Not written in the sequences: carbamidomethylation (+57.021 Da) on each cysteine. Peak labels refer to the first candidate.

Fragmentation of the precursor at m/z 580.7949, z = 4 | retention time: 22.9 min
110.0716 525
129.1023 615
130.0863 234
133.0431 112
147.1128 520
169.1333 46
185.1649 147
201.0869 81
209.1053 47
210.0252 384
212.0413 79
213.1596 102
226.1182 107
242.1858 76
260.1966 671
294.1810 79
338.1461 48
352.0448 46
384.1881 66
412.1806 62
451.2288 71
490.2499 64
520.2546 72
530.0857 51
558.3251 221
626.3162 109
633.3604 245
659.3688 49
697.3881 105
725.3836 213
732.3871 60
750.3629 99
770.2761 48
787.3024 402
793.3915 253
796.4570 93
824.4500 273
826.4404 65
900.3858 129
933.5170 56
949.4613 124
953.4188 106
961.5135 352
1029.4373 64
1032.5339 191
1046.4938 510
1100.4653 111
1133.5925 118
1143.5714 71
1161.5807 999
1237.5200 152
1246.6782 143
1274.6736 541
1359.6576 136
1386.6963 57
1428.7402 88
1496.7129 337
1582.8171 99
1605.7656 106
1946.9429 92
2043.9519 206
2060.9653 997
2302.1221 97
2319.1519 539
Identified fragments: {"imm H": 110.0716, "y1-H2O": 129.1023, "y1-NH3": 130.0863, "imm C(cam)": 133.0431, "y1": 147.1128, "LV-CO internal": 185.1649, "AE internal": 201.0869, "LV internal": 213.1596, "y2-H2O": 242.1858, "y2": 260.1966, "HAE internal": 338.1461, "HAEL internal": 451.2288, "y4": 490.2499, "b6": 626.3162, "a7": 697.3881, "b7": 725.3836, "y6": 732.3871, "a8": 796.4570, "b8": 824.4500, "a9": 933.5170, "b9": 961.5135, "y9": 1046.4938, "a11": 1133.5925, "b11-H2O": 1143.5714, "b11": 1161.5807, "a12": 1246.6782, "b12": 1274.6736, "y12": 1359.6576, "b14": 1428.7402, "y13": 1496.7129, "b19-NH3": 2043.9519, "b19": 2060.9653}
Suggested sequence: (-17.03)-QTDKGLVVHAELPGCNKDDIK - 99%
Explained intensity: 67%; Protein match: Hsp20/alpha crystallin superfamily protein (ACA1_390590, L8GQ10); Location: 80-100; Order taken from the database: Q1-L6, A10-E11, P13-G14, N16-K17

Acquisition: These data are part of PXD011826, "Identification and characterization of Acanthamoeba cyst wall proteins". The sample derives from Acanthamoeba castellanii str. Neff. Sample details: strain: Neff; material: purified mature cyst walls. enzyme=trypsin.